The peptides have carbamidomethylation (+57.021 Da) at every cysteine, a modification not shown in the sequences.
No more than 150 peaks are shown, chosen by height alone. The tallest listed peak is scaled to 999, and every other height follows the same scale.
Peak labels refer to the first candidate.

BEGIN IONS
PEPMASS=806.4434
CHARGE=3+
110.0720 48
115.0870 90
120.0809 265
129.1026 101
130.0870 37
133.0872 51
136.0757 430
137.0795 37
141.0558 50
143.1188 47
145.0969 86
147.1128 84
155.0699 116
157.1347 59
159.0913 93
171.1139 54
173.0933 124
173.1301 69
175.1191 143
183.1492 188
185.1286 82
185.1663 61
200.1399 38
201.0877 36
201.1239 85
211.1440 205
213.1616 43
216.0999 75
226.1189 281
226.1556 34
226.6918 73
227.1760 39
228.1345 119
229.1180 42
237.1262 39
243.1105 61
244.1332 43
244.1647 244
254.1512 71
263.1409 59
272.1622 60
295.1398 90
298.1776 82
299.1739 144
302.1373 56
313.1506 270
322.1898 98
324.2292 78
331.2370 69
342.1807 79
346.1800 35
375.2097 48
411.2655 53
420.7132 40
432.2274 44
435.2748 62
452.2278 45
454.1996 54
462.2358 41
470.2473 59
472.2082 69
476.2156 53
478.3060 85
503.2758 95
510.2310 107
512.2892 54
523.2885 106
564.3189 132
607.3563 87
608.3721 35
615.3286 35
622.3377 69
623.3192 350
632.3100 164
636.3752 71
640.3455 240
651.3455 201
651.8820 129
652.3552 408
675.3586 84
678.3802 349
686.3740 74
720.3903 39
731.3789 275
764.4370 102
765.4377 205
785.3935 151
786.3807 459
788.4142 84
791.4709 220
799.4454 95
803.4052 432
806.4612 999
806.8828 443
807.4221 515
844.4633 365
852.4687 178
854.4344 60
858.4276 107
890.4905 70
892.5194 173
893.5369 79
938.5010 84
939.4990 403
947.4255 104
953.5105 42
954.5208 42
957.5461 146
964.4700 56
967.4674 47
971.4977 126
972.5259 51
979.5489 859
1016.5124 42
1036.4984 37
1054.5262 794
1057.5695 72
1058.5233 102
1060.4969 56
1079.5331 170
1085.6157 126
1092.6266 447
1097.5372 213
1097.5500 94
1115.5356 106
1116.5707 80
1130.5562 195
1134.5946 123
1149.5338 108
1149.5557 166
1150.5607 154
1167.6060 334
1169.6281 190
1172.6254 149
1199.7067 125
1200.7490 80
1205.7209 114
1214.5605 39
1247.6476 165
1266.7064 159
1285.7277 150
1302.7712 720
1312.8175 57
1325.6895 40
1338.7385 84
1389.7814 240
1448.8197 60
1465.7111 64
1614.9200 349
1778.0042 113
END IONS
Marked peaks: 120.0809 (imm F) | 129.1026 (y1-H2O) | 130.0870 (y1-NH3) | 136.0757 (imm Y) | 137.0795 (imm Y 13C) | 143.1188 (int. GL-CO) | 147.1128 (y1) | 157.1347 (int. IA-CO) | 171.1139 (int. GL) | 173.0933 (int. AE-CO) | 173.1301 (int. LS-CO) | 183.1492 (int. PL-CO) | 185.1286 (int. IA) | 200.1399 (int. VQ-CO) | 201.0877 (int. AE) | 201.1239 (int. LS) | 211.1440 (int. PL) | 216.0999 (int. QS) | 226.1189 (int. PQ) | 227.1760 (int. LL) | 228.1345 (int. VQ) | 243.1105 (b2) | 295.1398 (int. PQS-H2O) | 298.1776 (int. SPL) | 299.1739 (int. QGL) | 313.1506 (int. PQS) | 324.2292 (int. PLL) | 331.2370 (y3) | 342.1807 (b3) | 411.2655 (int. SPLL) | 452.2278 (b4-H2O) | 462.2358 (int. QGLY) | 470.2473 (b4) | 476.2156 (int. YPQS) | 478.3060 (y4) | 510.2310 (b5-NH3) | 523.2885 (int. PQSPL) | 607.3563 (y5) | 622.3377 (b6-H2O) | 623.3192 (b6-NH3) | 636.3752 (int. PQSPLL) | 640.3455 (b6) | 651.8820 (y12^2+) | 678.3802 (y6) | 785.3935 (b7-H2O) | 786.3807 (b7-NH3) | 791.4709 (y7) | 799.4454 (y15-NH3^2+) | 803.4052 (b7) | 892.5194 (y8) | 979.5489 (y9) | 1092.6266 (y10) | 1097.5372 (b10-H2O) | 1115.5356 (b10) | 1205.7209 (y11) | 1285.7277 (y12-NH3) | 1302.7712 (y12) | 1325.6895 (b12) | 1389.7814 (y13) | 1614.9200 (y15) | 1778.0042 (y16)
Suggested sequence: QNVQGLYPQSPLLSTIAEFALK (0.99)
PTMs: none
Molecular formula: C111H177N27O33
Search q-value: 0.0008
Precursor neutral mass: 2416.308 Da
Residues whose order the peaks leave open: Q1-N2, G5-L6, P8-Q9, A20-L21

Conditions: The sample under study is from Homo sapiens. Sample conditions: material: cell lysate immunoprecipitate; genotype: USP20-Flag overexpression; treatment: anti-Flag (USP20-Flag) pull-down. Proteolytic enzyme: trypsin. Run on Orbitrap Exploris 480. Peaks come from MaxQuant's processed lists, in which most multiply charged fragments are given as 1+.